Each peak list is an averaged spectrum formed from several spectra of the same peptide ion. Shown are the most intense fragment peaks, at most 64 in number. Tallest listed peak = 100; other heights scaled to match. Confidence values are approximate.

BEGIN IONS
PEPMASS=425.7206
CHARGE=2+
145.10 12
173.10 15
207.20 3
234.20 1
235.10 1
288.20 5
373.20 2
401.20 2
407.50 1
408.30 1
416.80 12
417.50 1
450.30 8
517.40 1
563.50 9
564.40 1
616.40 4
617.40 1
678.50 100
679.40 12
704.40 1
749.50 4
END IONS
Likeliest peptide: TADICLSK
Conf.: confident, 99%
Mods: none; Elemental formula: C35H63N9O13S; Intensity explained: 92%; Bonds covered: 6 of 7; Order not shown by the fragments: C5-L6
What each peak is: a2 145.10, b2 173.10, y2 234.20, b3 288.20, b4 401.20, precursor-H2O++ 416.80, y4 450.30, y5 563.50, y5 M+1 564.40, y6 678.50, y6 M+1 679.40, b7 704.40, y7 749.50

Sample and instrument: Sample source (organism): Gallus gallus. Precursor fragmentation: CID. The fragment scans are low resolution (about ±0.5 m/z).